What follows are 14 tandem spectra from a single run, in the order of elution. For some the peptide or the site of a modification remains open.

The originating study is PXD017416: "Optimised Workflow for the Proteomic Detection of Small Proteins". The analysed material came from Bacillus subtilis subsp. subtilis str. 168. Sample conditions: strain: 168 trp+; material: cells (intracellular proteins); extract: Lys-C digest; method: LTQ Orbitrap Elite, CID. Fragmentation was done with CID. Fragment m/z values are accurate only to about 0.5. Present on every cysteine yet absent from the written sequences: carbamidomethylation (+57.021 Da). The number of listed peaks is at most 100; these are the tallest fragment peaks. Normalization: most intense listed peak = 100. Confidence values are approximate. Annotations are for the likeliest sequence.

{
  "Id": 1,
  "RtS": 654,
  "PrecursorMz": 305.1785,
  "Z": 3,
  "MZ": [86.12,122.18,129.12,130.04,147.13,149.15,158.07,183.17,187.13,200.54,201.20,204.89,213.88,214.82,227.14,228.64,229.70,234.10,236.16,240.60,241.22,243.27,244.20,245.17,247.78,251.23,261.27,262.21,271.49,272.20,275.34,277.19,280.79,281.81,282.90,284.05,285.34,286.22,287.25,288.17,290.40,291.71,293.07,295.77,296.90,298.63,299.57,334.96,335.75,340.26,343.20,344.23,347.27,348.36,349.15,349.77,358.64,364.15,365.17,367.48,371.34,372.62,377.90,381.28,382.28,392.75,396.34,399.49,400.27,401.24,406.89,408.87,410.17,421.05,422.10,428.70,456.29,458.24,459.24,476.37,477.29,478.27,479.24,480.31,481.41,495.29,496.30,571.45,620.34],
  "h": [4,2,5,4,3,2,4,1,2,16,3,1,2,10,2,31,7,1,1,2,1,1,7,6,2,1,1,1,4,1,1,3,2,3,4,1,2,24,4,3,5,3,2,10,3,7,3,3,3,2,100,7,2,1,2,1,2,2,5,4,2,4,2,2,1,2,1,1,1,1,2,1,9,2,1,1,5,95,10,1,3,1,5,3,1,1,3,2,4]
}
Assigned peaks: y4 (458.24), y5++ +I (286.22), b2 +RS (244.20), b3 +V (343.20), b4 +I (456.29), b4++ (228.64), a1 (129.12), immonium L/I (86.12), y4 iso1 (459.24)
Call: RSVIGRPE
Posterior probability: 0.98
PTMs: none
Calculated mass: 912.5141 Da
Source protein: Large ribosomal subunit protein uL30 (rpmD, P19947)
Neutral mass: 912.514 Da

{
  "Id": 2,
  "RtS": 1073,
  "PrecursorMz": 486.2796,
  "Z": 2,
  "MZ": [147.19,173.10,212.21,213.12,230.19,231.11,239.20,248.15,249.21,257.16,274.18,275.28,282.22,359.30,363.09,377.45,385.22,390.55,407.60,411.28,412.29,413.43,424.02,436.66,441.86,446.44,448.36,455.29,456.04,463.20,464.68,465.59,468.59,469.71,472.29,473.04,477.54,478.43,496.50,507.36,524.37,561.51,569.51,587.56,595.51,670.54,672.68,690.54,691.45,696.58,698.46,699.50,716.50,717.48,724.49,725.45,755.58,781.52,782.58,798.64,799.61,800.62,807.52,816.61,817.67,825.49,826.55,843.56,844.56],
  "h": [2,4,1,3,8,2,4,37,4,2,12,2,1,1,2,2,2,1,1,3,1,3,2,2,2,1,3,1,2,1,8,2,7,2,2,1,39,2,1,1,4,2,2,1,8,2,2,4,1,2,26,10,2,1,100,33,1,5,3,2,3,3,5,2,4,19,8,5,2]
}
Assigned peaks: y1 +K (147.19), y2 +T (248.15), y4 +AE (448.36), y6 +EI (690.54), b3 +[Delta:H(2)C(2)]-VRE (411.28), b4 +I (524.37), b5 +A (595.51), b6 +E (724.49), b7 +T (825.49), y2-H2O (230.19), b7-H2O (807.52), parent-H2O++ (477.54), b3 iso1 (412.29), y6 iso1 (691.45), b6 iso1 (725.45), b7 iso1 (826.55)
Call: [Delta:H(2)C(2)]-VREIAETK
Posterior probability: 0.55
Neutral mass: 970.545 Da

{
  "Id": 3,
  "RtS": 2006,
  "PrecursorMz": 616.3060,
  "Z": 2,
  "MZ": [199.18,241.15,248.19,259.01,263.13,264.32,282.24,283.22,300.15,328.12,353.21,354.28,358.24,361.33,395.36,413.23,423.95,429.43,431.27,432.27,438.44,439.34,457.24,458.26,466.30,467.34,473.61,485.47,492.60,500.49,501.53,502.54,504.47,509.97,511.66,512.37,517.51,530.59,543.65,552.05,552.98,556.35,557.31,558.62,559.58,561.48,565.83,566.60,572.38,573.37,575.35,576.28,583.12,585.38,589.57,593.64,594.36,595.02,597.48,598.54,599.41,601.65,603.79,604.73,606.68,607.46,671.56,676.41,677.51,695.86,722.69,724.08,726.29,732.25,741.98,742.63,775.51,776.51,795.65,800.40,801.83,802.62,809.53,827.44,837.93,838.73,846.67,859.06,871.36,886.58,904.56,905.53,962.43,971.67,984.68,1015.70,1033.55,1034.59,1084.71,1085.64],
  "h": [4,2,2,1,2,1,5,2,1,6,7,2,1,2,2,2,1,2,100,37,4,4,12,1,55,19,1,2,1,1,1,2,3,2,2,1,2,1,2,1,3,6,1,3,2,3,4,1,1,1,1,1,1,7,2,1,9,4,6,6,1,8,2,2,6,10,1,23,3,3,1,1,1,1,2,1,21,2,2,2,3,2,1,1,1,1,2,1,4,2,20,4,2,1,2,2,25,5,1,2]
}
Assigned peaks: y5 (561.48), y6 +D (676.41), y7 +V (775.51), y8 +E (904.56), y9 +E (1033.55), y10++ +A (552.98), b2 +[Delta:H(2)C(2)]-TA (199.18), b3 +E (328.12), b4 +E (457.24), b5 +V (556.35), b7 +DE (800.40), b8 +A (871.36), parent-H2O++ (607.46), b4 iso1 (458.26), b5 iso1 (557.31), y6 iso1 (677.51), y7 iso1 (776.51), y8 iso1 (905.53), y9 iso1 (1034.59)
Call: [Delta:H(2)C(2)]-TAEEVDEALTK
Posterior probability: 0.85
PTMs: an acetaldehyde adduct on the N-terminus
Calculated mass: 1230.5980 Da
Source protein: Bacilliredoxin BrxB (brxB, P54534)
Neutral mass: 1230.597 Da

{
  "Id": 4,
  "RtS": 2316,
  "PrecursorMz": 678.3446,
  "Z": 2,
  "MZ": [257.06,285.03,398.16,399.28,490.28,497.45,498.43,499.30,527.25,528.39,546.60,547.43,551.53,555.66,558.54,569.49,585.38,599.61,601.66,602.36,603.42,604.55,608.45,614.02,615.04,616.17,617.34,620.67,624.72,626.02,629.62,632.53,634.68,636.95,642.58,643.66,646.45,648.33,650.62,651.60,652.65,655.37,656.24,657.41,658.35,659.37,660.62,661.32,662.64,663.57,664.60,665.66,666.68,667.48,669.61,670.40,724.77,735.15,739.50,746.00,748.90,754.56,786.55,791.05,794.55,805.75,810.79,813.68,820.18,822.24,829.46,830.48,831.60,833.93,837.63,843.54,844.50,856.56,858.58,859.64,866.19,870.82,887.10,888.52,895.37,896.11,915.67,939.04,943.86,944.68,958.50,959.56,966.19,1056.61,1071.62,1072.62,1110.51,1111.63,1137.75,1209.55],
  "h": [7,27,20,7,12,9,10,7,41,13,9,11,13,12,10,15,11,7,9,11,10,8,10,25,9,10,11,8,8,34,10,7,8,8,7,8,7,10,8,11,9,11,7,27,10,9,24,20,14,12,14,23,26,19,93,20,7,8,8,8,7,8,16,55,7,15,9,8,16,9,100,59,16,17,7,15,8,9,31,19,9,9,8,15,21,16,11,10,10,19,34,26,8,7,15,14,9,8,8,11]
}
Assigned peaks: y4 (490.28), y7 +PEI (829.46), y8 +E (958.50), y9 +I (1071.62), b2 +[Delta:H(2)C(2)]-EE (285.03), b3 +I (398.16), b4 +E (527.25), b9 (1110.51), b10 +V (1209.55), a2 (257.06), parent-H2O++ (669.61), b3 iso1 (399.28), b4 iso1 (528.39), y7 iso1 (830.48), y8 iso1 (959.56)
Call: [Delta:H(2)C(2)]-EEIEPEIM[Oxidation]PVK
Posterior probability: 0.90
PTMs: an acetaldehyde adduct on the N-terminus and oxidation on M8
Calculated mass: 1354.6690 Da
Source protein: Aspartate-semialdehyde dehydrogenase (asd, Q04797)
Neutral mass: 1354.675 Da

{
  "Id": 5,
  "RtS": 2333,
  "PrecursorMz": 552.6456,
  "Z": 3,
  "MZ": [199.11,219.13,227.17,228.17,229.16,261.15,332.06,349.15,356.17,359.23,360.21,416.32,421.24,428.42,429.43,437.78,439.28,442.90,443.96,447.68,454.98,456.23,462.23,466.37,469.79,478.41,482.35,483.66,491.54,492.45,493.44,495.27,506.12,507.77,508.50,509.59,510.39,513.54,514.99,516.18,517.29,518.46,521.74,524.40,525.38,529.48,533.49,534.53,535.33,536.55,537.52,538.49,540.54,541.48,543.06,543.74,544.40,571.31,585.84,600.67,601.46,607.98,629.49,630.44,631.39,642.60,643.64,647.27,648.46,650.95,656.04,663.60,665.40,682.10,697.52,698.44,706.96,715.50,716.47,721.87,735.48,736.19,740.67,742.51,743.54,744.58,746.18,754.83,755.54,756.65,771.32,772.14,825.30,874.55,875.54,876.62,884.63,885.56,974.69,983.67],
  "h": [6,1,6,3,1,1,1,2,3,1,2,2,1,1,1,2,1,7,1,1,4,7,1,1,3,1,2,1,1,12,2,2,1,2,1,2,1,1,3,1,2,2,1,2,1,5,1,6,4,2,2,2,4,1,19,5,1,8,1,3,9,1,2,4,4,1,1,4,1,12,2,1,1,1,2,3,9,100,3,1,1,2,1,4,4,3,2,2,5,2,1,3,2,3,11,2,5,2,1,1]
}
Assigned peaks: y4 (456.23), y5 +D (571.31), y10++ (601.46), y11++ +V (650.95), y12++ +E (715.50), y13++ +I (772.14), b2 +LI (227.17), b3 +E (356.17), b8++ (469.79), a2 (199.11), y9-H2O++ or b9++ (543.06)
Call: LIEVVRNNFDLRPA
Posterior probability: 0.99
PTMs: none
Calculated mass: 1654.9155 Da
Source protein: S-adenosylmethionine synthase (metK, P54419)
Neutral mass: 1654.915 Da

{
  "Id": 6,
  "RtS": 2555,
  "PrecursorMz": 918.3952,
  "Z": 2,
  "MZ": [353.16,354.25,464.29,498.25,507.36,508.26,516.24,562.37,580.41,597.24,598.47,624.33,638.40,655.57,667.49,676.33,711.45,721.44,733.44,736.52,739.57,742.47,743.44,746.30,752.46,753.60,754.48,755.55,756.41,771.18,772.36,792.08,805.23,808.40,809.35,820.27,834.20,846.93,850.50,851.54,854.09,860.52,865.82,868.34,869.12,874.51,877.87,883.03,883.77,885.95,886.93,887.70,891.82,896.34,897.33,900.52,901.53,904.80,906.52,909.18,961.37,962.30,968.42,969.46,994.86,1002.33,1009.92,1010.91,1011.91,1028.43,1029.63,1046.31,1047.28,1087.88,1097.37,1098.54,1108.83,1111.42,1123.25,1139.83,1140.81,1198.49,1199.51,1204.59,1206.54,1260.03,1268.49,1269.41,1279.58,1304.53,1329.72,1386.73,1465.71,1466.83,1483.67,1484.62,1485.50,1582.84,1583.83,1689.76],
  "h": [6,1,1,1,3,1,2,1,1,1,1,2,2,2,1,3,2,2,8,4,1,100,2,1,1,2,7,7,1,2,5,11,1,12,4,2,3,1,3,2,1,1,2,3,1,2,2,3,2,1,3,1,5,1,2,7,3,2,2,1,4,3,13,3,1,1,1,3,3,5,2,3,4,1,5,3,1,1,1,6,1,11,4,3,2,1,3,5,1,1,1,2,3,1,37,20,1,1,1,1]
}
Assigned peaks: y5 (624.33), y7 +PS (808.40), y8 +C (968.42), y9 +E (1097.37), y10 +T (1198.49), y13 +PGM (1483.67), y13++ (742.47), y14++ +V (792.08), b3 +[Delta:H(2)C(2)]-LNV (353.16), b5 +PG (507.36), b6 +M (638.40), b8 +TE (868.34), b9 +C (1028.43), y13-H2O (1465.71), b8-H2O (850.50), b3 iso1 (354.25), b5 iso1 (508.26), y7 iso1 (809.35), b8-H2O iso1 (851.54), y8 iso1 (969.46), b9 iso1 (1029.63), y9 iso1 (1098.54), y10 iso1 (1199.51), y13-H2O iso1 (1466.83), y13 iso1 (1484.62)
Call: [Delta:H(2)C(2)]-LNVPGMTECPSCGEMK
Posterior probability: 0.85
PTMs: an acetaldehyde adduct on the N-terminus
Calculated mass: 1834.7722 Da
Source protein: Large ribosomal subunit protein bL32 (rpmF, O34687)
Neutral mass: 1834.776 Da

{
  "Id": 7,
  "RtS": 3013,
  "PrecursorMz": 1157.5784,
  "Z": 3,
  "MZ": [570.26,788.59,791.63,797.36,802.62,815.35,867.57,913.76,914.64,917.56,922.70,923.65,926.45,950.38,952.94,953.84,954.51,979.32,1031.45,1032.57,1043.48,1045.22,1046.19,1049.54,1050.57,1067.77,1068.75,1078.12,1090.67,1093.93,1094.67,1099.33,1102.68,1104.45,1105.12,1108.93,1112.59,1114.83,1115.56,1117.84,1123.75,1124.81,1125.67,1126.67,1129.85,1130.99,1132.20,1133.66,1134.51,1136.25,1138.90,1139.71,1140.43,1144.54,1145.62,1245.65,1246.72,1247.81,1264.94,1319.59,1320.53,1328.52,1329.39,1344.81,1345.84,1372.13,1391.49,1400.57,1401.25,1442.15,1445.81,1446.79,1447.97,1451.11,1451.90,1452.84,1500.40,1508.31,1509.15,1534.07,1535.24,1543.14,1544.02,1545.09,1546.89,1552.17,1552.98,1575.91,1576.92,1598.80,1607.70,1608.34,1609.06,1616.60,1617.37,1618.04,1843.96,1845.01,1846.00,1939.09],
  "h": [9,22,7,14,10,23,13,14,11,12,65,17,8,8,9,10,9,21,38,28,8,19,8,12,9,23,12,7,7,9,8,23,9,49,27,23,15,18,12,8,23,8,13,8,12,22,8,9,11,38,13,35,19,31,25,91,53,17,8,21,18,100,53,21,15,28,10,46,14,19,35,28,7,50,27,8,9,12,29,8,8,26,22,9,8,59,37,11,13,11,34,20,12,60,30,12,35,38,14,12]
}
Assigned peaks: y6 (791.63), y13 (1576.92), y16++ +LTD (953.84), y23++ (1328.52), y24++ +S (1372.13), y26++ +TG (1451.11), y27++ +D (1509.15), y28++ +S (1552.17), y29++ +E (1616.60), y29+++ (1078.12), b5 (570.26), b8 +TGS (815.35), b11 +PEV (1140.43), b21++ (1105.12), y10-NH3 (1245.65), b8-H2O (797.36), y10-NH3 iso1 (1246.72)
Call: THESDTGSPEVQIAILTDSINN[Deamidated]LNEHLRTHK
Posterior probability: 0.35
Could also be: THESDTGSPEVQIAILTDSINNLN[Deamidated]EHLRTHK (0.30); THESDTGSPEVQ[Deamidated]IAILTDSINNLNEHLRTHK (0.15); THESDTGSPEVQIAILTDSIN[Deamidated]NLNEHLRTHK (0.10)
Source protein: Small ribosomal subunit protein uS15 (rpsO, P21473)
Neutral mass: 3469.713 Da

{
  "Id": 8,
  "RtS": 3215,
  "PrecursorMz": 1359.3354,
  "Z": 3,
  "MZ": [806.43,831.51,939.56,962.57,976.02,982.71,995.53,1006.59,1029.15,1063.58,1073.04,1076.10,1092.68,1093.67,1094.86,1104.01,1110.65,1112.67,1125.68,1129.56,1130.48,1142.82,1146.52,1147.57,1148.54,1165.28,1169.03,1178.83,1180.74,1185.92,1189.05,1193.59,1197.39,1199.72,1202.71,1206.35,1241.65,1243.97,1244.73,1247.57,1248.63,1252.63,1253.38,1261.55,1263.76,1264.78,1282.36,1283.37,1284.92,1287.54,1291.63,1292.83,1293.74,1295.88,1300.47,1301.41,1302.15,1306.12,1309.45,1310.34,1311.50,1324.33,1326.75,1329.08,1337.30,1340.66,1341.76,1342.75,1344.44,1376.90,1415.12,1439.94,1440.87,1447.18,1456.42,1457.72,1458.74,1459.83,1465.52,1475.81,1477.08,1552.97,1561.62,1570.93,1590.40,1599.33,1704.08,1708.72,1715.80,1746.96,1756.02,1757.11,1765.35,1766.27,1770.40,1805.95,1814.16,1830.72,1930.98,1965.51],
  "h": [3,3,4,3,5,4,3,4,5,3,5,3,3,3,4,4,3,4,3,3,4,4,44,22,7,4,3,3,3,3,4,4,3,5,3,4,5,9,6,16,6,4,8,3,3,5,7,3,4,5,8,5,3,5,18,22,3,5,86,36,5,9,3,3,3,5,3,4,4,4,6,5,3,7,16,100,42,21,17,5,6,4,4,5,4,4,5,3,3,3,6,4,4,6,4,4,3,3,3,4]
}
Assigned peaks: y9 (962.57), y11 +PS (1146.52), y12 +T (1247.57), y14 +PL (1457.72), y15 +I (1570.93), y19 (1930.98), b11 (1093.67), b13 +GI (1263.76), b15 +IV (1475.81), b25++ (1309.45), b28++ +PLT (1465.52), y24-H2O++ (1291.63), b28-H2O++ (1456.42), y23++ or b24-H2O++ (1243.97), y24++ or b25-H2O++ (1300.47), y11 iso1 (1147.57), y12 iso1 (1248.63), y14 iso1 (1458.74)
Call: HAPAAIGPYSQGIIVNNMFYSSGQ[Deamidated]IPLTPSGEMVNGDIK via the M+1 peak
Posterior probability: 0.85
PTMs: deamidation on Q24
Calculated mass: 4073.9867 Da
Source protein: 2-iminobutanoate/2-iminopropanoate deaminase (ridA, P37552)
Neutral mass: 4074.984 Da (M+1 peak)

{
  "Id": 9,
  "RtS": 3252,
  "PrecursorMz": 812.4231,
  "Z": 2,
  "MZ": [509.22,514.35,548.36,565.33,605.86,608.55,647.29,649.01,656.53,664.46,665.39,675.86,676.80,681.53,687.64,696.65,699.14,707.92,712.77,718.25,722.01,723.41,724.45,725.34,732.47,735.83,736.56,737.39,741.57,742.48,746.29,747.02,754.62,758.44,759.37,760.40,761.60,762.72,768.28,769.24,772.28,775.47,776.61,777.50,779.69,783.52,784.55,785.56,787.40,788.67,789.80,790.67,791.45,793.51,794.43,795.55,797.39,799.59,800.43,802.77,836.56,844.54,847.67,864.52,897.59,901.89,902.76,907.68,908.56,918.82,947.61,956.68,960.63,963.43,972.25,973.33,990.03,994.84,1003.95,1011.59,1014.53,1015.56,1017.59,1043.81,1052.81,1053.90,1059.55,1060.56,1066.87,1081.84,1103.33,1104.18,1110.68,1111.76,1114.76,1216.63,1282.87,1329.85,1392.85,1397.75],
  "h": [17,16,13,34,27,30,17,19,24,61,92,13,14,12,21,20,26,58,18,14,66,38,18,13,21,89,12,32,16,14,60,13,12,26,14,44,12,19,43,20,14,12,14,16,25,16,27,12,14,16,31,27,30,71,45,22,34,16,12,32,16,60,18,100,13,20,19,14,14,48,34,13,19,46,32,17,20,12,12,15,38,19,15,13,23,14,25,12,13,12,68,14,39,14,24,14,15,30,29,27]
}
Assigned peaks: y4 (565.33), y5 +V (664.46), y6 +E (793.51), y7 +A (864.52), y8 +V (963.43), y9 +F (1110.68), y12 +DGD (1397.75), b5 (514.35), b7 +FV (760.40), b10 +AEV (1059.55), b12 +NR (1329.85), b12++ (665.39), b13++ +L (722.01), y4-NH3 (548.36), y6-H2O (775.47), b7 iso1 (761.60), y6 iso1 (794.43), b10 iso1 (1060.56), y9 iso1 (1111.76)
Call: LIDGDFVAEVNRLY
Posterior probability: 0.99
PTMs: none
Calculated mass: 1622.8304 Da
Source protein: Precorrin-2 dehydrogenase (sirC, O34813)
Neutral mass: 1622.832 Da

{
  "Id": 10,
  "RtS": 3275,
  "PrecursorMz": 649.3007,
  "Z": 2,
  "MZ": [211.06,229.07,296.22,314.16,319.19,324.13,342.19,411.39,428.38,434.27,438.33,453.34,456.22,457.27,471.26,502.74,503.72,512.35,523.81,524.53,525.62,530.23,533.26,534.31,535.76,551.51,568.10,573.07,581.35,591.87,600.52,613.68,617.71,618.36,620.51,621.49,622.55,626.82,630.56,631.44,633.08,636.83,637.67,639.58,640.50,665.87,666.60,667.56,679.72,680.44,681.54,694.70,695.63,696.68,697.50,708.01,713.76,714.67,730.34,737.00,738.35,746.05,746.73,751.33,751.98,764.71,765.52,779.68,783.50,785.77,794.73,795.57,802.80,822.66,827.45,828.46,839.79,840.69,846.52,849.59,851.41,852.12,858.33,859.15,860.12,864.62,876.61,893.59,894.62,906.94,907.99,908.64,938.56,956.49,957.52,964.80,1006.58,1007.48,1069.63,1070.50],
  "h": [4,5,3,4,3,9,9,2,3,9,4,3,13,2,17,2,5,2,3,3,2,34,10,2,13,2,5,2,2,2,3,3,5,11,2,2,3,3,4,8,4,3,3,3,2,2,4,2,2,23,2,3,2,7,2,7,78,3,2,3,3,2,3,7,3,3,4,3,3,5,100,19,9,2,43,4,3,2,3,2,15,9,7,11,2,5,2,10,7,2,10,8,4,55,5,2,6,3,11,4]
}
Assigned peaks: y3 +GDK (319.19), y4 +D (434.27), y5 +V (533.26), y6 +F (680.44), y7 +F (827.45), y8 +E (956.49), y9 +I (1069.63), b2 +[Delta:H(2)C(2)]-DS (229.07), b3 +I (342.19), b4 +E (471.26), b5 +F (618.36), b6 +F (765.52), y8-H2O (938.56), b2-H2O (211.06), b3-H2O (324.13), b4-H2O (453.34), b7-H2O (846.52), a3 (314.16), y5 iso1 (534.31), y6 iso1 (681.54), y7 iso1 (828.46), y8 iso1 (957.52), y9 iso1 (1070.50)
Call: [Delta:H(2)C(2)]-DSIEFFVDGDK
Posterior probability: 0.75
Neutral mass: 1296.587 Da

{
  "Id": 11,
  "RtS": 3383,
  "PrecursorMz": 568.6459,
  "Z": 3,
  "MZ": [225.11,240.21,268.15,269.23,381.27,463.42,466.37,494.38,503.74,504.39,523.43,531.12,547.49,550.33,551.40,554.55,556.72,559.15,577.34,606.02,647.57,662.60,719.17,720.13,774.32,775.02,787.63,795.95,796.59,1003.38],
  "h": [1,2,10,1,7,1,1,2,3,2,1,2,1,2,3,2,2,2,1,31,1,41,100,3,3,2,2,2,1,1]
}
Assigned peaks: y8++ (503.74), y10++ +GF (606.02), y11++ +I (662.60), y12++ +L (719.17), b2 +[Delta:H(2)C(2)]-IQ (268.15), b3 +L (381.27), b4 +I (494.38), b5 +G (551.40), a2 (240.21)
Call: [Delta:H(2)C(2)]-IQLIGFGNFEVRER
Posterior probability: 0.30
Neutral mass: 1702.916 Da

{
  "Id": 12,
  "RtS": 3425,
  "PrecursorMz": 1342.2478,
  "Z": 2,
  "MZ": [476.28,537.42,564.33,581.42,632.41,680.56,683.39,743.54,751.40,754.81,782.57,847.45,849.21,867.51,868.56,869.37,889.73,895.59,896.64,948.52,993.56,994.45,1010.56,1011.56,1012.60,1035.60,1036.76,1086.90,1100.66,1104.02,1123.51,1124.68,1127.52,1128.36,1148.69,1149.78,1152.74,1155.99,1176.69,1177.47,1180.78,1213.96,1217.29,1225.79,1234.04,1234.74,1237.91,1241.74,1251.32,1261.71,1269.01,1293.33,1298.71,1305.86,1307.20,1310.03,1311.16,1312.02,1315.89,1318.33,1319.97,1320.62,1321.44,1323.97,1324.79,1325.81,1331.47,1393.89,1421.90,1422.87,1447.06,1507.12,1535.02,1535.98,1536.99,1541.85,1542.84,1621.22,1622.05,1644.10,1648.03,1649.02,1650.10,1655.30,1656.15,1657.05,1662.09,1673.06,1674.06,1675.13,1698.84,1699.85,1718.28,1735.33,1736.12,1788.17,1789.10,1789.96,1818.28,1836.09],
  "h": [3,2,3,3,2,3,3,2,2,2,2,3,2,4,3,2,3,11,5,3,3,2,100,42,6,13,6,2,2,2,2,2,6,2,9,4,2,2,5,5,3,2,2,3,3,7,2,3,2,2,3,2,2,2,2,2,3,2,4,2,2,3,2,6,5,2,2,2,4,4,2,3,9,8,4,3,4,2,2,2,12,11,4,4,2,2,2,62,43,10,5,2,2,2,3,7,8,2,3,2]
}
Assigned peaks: y4 (476.28), y6 +GV (632.41), y8 +SQ (847.45), y9 +T (948.52), y10 +S (1035.60), y11 +I (1148.69), y12 +I (1261.71), y17 (1673.06), y18 +N[Deamidated] (1788.17), b6 (683.39), b7 +V (782.57), b8 +L (895.59), b9 +N[Deamidated] (1010.56), b11 +GL (1180.78), b14 +GIA (1421.90), b15 +I (1535.02), b16 +I (1648.03), b18 +ST (1836.09), b9-NH3 (993.56), a8 (867.51), a11 (1152.74), b8 iso1 (896.64), b9-NH3 iso1 (994.45), b9 iso1 (1011.56), y10 iso1 (1036.76), y11 iso1 (1149.78), b14 iso1 (1422.87), b15 iso1 (1535.98), b16 iso1 (1649.02), y17 iso1 (1674.06), y18 iso1 (1789.10)
Call: SNEVPRVLN[Deamidated]GLGIAIISTSQGVLTDK via the M+1 peak
Posterior probability: 0.55
Neutral mass: 2682.481 Da (M+1 peak)

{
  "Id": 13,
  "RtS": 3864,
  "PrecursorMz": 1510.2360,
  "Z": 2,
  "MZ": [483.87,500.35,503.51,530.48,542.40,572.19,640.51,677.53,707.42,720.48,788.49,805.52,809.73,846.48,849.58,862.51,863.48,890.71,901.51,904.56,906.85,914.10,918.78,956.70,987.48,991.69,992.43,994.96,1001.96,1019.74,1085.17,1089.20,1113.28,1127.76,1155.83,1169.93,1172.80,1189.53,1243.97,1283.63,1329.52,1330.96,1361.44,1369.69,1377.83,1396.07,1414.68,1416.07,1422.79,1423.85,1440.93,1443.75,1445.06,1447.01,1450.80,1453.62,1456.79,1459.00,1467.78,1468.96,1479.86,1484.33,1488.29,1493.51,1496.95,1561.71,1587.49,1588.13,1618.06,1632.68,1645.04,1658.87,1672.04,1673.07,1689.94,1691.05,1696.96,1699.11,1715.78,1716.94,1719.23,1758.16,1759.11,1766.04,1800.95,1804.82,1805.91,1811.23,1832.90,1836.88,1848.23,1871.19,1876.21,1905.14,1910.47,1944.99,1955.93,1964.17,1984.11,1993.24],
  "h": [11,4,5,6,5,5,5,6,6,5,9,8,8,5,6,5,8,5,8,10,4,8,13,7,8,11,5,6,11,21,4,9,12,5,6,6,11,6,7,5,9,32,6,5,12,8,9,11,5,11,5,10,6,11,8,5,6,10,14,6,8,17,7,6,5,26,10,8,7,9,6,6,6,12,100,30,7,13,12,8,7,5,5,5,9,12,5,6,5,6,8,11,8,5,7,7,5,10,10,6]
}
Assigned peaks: y9 (1172.80), y11 +LE (1414.68), y12 +F (1561.71), y13 +A (1632.68), y14 +G (1689.94), y15 +D (1804.82), b6 (805.52), b7 +I (918.78), b8 +T (1019.74), b11 +PVD (1330.96), b13 +GA (1459.00), b15 +FL (1719.23), b16 +E (1848.23), y7-H2O (862.51), y7-NH3 (863.48), y10-H2O (1283.63), y14-H2O (1672.04), y17-NH3 (1984.11), b5-H2O (640.51), b6-NH3 (788.49), b7-NH3 (901.51), b13-H2O (1440.93), b14-H2O (1588.13), b17-H2O (1993.24), a7 (890.71), a8 or y8-H2O (991.69), y14 iso1 (1691.05), y15 iso1 (1805.91)
Call: [Delta:H(2)C(2)]-KFNIEFITPVDGAFLEYEQQSENFK
Posterior probability: 0.30
Neutral mass: 3018.457 Da

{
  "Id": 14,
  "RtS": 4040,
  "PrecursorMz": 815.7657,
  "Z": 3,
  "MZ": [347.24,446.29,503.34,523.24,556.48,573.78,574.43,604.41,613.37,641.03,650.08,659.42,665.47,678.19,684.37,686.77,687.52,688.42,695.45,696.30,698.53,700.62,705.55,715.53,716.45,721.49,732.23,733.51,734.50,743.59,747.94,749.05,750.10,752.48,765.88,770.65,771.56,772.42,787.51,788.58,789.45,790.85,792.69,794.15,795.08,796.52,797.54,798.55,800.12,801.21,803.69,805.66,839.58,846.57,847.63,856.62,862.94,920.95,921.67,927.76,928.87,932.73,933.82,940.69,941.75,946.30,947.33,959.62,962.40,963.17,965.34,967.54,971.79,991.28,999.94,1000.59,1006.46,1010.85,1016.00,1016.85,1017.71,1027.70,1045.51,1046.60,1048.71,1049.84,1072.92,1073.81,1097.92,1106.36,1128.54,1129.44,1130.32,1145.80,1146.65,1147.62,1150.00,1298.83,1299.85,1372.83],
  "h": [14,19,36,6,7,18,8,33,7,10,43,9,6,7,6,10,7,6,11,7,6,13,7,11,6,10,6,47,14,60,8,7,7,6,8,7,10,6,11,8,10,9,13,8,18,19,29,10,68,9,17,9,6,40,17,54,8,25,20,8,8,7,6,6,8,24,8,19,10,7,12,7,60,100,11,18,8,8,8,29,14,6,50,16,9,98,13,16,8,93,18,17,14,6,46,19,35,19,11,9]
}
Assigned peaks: y3 +ISK (347.24), y4 +V (446.29), y6 +TG (604.41), y7 +E (733.51), y8 +L (846.57), y9 +L (959.62), y12 +PEL (1298.83), y12++ (650.08), y13++ +T (700.62), y14++ +V (750.10), b11++ (574.43), b13++ +PE (687.52), b17++ (921.67), b19++ +TG (1000.59), b20++ +V (1049.84), b21++ +I (1106.36), b22++ +S (1150.00), y15-H2O++ (805.66), y5 or b5 (503.34), y18++ or b18++ (971.79), y7 iso1 (734.50), y8 iso1 (847.63), y12 iso1 (1299.85)
Call: LNGFAEGT[Formyl]EVTPELLLETGVISK
Posterior probability: 0.45
Could also be: [Formyl]-LNGFAEGTEVTPELLLETGVISK (0.35)
Neutral mass: 2444.275 Da